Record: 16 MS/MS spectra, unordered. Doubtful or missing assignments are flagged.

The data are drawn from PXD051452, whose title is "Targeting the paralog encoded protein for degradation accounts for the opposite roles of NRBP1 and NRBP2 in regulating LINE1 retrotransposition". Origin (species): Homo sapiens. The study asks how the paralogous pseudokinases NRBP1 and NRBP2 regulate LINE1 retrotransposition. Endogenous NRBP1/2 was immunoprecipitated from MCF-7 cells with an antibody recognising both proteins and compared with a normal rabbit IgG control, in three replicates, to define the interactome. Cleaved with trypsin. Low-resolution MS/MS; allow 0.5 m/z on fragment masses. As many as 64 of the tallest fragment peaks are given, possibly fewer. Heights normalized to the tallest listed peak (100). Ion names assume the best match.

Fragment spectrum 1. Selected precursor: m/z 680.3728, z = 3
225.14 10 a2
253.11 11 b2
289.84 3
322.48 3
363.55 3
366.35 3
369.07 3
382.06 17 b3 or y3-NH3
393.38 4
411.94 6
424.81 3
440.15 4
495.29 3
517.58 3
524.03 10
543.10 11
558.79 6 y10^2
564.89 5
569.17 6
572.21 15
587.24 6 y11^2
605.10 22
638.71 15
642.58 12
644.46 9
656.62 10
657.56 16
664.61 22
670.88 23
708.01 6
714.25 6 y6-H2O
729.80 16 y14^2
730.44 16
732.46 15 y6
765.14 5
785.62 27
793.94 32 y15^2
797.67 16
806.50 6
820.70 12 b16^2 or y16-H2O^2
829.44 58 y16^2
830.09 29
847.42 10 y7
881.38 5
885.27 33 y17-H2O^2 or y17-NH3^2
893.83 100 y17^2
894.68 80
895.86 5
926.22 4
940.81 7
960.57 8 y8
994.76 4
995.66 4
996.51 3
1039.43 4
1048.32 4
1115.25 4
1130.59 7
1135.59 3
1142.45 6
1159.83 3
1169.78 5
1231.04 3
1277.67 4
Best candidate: [Delta:H(2)C(2)]-LLEAQIATGGVIDPVHSHR
Estimated confidence: 0.80
Other contenders: something else (0.20)
Precursor neutral mass: 2038.097 Da

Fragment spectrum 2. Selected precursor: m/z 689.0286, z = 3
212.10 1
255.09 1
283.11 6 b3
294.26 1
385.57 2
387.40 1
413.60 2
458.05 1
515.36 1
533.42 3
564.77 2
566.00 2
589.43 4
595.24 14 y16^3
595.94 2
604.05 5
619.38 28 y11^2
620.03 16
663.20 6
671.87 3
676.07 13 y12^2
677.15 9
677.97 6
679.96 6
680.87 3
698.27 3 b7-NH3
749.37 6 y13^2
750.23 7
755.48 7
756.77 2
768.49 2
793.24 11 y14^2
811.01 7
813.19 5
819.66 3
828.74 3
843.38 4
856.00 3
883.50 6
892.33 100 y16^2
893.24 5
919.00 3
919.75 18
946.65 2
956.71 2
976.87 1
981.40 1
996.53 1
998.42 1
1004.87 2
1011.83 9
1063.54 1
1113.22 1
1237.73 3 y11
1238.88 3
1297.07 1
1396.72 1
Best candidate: [Delta:H(2)C(2)]-QGAPTSFLPPEASQLKPDR
Estimated confidence: 0.85
Other contenders: something else (0.15)
PTMs: an acetaldehyde adduct on the N-terminus; Protein match: Heterogeneous nuclear ribonucleoprotein U-like protein 1 (HNRNPUL1, Q9BUJ2); Precursor neutral mass: 2064.064 Da

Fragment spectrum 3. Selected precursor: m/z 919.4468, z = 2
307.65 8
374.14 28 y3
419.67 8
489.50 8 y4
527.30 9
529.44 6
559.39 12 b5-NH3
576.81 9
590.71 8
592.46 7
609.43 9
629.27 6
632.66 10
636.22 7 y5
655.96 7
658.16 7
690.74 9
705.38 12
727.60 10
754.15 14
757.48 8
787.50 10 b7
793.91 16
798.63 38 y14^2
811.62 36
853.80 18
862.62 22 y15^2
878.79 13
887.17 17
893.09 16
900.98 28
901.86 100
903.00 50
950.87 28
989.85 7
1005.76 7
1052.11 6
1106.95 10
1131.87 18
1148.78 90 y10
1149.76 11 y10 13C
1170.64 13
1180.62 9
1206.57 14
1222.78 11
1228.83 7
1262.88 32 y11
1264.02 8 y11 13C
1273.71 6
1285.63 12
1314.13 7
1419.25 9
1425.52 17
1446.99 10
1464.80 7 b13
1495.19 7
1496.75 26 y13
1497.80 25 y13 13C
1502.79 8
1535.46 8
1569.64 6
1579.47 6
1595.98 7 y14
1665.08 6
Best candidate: NQVAM[Dioxidation]NPTNTVFDAKR
Estimated confidence: 0.90
PTMs: dioxidation on M5; Elemental formula: C76H124N24O27S; Protein match: Heat shock cognate 71 kDa protein (HSPA8, P11142); Precursor neutral mass: 1836.879 Da

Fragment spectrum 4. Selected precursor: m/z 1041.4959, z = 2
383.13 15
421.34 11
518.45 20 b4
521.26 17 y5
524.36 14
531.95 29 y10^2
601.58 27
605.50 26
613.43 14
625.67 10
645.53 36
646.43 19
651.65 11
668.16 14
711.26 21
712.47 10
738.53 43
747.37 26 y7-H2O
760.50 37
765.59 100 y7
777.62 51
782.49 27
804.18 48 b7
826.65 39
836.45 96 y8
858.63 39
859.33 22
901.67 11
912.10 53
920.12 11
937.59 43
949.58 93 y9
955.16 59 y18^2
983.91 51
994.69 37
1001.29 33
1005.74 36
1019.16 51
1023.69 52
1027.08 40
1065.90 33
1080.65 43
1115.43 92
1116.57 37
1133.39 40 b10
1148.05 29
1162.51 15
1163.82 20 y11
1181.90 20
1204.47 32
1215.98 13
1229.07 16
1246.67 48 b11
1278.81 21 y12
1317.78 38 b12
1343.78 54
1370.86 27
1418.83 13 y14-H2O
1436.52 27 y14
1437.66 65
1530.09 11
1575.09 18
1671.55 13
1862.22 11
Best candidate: [Delta:H(2)C(2)]-FSWAQGTDTILADEM[Oxidation]GLGK
Estimated confidence: 0.90
PTMs: an acetaldehyde adduct on the N-terminus and oxidation on M15; Precursor neutral mass: 2080.977 Da

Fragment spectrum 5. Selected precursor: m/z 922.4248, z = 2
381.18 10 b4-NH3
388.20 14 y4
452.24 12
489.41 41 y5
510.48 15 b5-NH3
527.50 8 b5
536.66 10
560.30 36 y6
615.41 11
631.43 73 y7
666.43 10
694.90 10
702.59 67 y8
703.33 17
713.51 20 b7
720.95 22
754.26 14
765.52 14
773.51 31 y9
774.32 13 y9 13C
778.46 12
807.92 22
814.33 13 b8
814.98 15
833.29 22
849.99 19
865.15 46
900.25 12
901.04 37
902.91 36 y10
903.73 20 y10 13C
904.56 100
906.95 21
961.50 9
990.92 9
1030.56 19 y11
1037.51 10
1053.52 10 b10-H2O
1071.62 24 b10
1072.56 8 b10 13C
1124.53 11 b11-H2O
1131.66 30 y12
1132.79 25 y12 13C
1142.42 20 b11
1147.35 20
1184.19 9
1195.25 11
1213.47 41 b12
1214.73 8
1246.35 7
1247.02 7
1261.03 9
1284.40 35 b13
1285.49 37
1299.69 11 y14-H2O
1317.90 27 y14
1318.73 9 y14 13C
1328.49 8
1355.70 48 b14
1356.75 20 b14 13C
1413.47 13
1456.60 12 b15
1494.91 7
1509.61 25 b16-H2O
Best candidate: [Delta:H(2)C(2)]-EGQGEGETQEAAAATAAAR
Estimated confidence: 0.85
Other contenders: something else (0.15)
PTMs: an acetaldehyde adduct on the N-terminus; Protein match: Epiplakin (EPPK1, P58107); Precursor neutral mass: 1842.835 Da

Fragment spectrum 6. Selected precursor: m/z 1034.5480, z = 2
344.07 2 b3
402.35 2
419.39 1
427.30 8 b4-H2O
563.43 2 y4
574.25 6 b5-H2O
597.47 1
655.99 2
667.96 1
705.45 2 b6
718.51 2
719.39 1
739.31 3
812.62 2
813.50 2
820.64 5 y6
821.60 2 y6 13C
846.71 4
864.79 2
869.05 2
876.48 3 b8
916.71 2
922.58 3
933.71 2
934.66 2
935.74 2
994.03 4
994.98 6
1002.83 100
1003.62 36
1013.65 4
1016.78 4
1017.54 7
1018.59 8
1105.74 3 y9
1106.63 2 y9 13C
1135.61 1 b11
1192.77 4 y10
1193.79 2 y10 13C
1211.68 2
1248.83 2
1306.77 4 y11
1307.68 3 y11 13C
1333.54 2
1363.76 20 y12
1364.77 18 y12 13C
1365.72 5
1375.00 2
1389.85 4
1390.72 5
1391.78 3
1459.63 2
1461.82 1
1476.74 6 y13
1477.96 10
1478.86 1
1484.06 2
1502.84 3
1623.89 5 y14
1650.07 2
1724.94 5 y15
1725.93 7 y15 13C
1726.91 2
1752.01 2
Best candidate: [Acetyl]-MAVTFIGNSTAIQELFKR
Estimated confidence: 0.80
Other contenders: something else (0.20)
Precursor neutral mass: 2067.081 Da

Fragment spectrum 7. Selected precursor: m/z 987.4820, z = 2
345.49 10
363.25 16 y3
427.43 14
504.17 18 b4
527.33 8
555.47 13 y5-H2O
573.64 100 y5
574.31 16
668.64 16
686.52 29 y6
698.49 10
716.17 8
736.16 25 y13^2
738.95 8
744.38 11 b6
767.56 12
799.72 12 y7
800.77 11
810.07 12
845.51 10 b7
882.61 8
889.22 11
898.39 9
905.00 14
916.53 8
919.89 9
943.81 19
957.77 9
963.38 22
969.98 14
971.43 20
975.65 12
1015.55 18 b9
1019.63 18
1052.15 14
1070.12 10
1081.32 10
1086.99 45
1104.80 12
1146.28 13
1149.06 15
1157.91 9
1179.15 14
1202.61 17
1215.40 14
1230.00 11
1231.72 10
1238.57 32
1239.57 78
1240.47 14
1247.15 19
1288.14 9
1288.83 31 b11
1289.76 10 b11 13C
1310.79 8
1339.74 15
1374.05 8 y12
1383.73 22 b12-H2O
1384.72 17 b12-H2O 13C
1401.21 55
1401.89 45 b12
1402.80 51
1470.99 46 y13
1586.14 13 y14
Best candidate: C[Carbamidomethyl]VEDPE[Methyl]TGLC[Carbamidomethyl]LLPLTDK
Estimated confidence: 0.90
PTMs: carbamidomethylation on C1, methylation on E6 and carbamidomethylation on C10; Elemental formula: C84H140N20O30S2; Protein match: Plectin (PLEC, Q15149); Precursor neutral mass: 1972.949 Da

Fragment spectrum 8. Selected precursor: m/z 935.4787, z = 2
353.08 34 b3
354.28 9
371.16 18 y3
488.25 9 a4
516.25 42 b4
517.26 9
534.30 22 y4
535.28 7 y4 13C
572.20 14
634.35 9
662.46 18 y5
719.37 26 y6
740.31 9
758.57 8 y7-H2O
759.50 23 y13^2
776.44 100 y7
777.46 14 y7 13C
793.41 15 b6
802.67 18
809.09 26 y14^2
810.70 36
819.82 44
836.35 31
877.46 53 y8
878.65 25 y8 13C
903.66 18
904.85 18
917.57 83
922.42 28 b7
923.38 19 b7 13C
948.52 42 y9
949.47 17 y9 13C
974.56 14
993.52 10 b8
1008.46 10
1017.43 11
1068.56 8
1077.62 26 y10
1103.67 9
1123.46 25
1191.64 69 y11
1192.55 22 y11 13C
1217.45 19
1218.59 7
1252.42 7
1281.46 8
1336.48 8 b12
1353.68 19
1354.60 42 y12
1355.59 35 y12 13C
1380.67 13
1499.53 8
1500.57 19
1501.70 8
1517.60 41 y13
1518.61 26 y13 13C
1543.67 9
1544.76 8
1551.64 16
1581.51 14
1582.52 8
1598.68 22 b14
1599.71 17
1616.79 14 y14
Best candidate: [Delta:H(2)C(2)]-INVYYNEATGGKYVPR
Estimated confidence: 0.85
Other contenders: something else (0.15)
PTMs: an acetaldehyde adduct on the N-terminus; Protein match: Tubulin beta-4B chain (TUBB4B, P68371); Precursor neutral mass: 1868.943 Da

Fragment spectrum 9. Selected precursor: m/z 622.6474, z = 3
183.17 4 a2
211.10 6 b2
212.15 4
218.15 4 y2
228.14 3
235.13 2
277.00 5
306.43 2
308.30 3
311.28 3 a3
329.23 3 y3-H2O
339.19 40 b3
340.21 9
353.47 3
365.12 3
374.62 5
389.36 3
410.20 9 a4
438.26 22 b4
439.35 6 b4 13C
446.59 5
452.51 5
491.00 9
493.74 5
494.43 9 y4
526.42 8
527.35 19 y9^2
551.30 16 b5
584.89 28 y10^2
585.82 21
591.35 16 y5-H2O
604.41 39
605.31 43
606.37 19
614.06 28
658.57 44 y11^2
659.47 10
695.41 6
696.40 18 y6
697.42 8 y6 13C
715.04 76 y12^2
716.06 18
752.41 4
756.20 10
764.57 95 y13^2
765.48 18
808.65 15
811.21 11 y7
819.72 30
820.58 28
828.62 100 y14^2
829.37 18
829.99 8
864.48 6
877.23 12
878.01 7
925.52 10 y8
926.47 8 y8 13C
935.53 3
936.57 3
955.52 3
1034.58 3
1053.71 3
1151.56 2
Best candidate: [Delta:H(2)C(2)]-LAQVIFDKNDSDFEAK
Estimated confidence: 0.85
Other contenders: something else (0.15)
PTMs: an acetaldehyde adduct on the N-terminus; Protein match: Ubiquitin-associated protein 2 (UBAP2, Q5T6F2); Precursor neutral mass: 1864.920 Da

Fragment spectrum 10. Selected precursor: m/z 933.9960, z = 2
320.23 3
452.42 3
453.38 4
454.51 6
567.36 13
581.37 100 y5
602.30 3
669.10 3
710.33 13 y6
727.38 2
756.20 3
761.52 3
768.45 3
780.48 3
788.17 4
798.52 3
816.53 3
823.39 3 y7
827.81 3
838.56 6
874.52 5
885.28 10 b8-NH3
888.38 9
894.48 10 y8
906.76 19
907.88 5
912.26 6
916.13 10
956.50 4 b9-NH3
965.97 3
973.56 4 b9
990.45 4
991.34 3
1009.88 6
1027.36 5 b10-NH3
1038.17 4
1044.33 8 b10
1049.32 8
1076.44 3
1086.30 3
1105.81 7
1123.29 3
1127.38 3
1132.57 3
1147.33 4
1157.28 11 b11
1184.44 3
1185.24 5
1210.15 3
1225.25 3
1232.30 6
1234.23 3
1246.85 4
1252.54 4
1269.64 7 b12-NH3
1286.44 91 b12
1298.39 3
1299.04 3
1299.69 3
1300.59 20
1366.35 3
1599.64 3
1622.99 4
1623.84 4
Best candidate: NVFDEAILAALEPPE[Methyl]PK
Estimated confidence: 0.35
Other contenders: something else (0.65)
Precursor neutral mass: 1865.977 Da

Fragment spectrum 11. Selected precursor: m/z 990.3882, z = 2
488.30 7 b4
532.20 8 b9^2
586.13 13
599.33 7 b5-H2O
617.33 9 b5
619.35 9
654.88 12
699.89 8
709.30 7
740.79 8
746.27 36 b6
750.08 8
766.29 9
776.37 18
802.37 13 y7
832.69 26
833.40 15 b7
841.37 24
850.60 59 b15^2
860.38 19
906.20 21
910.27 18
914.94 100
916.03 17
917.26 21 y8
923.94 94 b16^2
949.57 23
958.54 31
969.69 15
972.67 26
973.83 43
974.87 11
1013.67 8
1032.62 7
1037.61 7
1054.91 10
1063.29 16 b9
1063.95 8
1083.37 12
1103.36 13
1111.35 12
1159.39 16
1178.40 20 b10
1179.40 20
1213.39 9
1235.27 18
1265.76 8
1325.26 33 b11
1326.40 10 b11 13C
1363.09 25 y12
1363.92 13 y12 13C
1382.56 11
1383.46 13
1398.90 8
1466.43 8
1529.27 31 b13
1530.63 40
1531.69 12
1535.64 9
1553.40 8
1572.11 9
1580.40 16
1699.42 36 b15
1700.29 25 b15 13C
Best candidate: KE[Methyl]ESEESDDDM[Oxidation]GFGLFD
Estimated confidence: 0.35
Other contenders: KEE[Methyl]SEESDDDM[Oxidation]GFGLFD (0.35); KEESE[Methyl]ESDDDM[Oxidation]GFGLFD (0.10); something else (0.20)
The site of the modification is ambiguous.
Precursor neutral mass: 1978.762 Da

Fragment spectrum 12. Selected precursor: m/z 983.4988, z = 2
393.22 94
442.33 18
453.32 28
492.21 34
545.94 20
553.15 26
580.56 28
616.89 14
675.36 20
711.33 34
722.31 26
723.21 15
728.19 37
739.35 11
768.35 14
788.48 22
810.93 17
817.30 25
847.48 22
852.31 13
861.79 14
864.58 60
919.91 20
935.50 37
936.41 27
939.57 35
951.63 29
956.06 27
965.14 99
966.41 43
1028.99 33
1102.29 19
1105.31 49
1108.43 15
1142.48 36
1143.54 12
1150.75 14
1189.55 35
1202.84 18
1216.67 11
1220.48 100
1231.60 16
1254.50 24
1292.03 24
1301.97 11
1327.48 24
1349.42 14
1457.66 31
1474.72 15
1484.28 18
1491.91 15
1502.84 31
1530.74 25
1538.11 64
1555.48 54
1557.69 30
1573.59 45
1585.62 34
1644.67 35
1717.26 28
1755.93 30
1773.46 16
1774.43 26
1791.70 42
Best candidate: not identified
Precursor neutral mass: 1964.983 Da

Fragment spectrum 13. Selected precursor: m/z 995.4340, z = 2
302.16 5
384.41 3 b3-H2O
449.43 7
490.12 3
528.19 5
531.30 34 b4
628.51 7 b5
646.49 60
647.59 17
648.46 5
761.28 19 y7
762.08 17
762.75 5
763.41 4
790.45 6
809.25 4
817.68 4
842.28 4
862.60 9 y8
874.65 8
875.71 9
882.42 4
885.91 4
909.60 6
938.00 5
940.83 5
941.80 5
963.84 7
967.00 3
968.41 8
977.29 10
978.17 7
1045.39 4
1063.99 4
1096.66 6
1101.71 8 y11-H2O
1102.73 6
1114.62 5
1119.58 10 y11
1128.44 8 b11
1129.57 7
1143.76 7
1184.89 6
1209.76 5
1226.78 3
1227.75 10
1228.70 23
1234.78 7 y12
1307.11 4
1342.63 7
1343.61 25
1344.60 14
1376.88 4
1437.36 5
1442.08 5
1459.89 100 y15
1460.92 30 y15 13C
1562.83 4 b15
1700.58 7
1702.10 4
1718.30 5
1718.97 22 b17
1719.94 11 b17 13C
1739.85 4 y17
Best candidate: HLC[Trioxidation]EPGADGAETFADGVPR
Estimated confidence: 0.85
Other contenders: something else (0.15)
PTMs: trioxidation on C3; Elemental formula: C82H124N24O32S; Precursor neutral mass: 1988.853 Da

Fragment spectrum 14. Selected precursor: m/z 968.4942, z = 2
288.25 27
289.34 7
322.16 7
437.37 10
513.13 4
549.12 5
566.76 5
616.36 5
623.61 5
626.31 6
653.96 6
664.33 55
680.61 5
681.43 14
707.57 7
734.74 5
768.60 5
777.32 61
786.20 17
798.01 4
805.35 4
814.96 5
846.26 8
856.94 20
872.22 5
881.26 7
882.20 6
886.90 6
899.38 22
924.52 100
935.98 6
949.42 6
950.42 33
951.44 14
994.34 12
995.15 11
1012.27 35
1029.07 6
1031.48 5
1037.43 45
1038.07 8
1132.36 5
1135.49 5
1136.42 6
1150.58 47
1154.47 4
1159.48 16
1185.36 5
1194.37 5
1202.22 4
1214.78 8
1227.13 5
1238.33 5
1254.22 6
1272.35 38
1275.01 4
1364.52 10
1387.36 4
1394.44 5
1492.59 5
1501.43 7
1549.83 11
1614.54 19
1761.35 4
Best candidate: not identified
Precursor neutral mass: 1934.974 Da

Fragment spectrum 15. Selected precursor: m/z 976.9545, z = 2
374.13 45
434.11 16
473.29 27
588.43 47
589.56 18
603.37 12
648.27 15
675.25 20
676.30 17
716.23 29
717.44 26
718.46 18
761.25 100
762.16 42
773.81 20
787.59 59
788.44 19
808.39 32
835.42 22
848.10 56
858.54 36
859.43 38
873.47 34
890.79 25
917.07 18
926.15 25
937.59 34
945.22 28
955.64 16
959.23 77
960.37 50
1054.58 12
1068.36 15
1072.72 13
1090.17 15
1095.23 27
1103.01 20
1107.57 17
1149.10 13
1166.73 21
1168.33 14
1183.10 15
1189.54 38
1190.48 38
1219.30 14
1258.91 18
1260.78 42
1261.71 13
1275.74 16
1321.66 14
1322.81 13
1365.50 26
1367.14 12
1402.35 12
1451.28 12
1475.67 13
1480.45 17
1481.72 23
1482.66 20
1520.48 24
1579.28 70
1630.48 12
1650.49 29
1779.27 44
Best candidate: no confident match
Precursor neutral mass: 1951.894 Da

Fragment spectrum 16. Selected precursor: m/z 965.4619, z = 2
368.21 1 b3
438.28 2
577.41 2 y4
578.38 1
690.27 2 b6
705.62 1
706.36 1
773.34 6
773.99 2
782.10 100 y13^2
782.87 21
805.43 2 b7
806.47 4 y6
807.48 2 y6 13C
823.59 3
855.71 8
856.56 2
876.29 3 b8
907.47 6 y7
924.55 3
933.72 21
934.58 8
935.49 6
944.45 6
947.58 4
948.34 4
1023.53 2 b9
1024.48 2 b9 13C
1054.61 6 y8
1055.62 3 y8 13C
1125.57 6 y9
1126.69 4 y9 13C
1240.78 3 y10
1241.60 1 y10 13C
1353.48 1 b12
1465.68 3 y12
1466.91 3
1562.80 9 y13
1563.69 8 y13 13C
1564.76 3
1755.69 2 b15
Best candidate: YGM[Oxidation]PPQDAFTTQW[Trp->Kynurenin]LVR
Estimated confidence: 0.85
Other contenders: something else (0.15)
PTMs: oxidation on M3 and oxidation to kynurenine on W13; Elemental formula: C87H128N22O26S; Protein match: Chromodomain-helicase-DNA-binding protein 4 (CHD4, Q14839); Precursor neutral mass: 1928.909 Da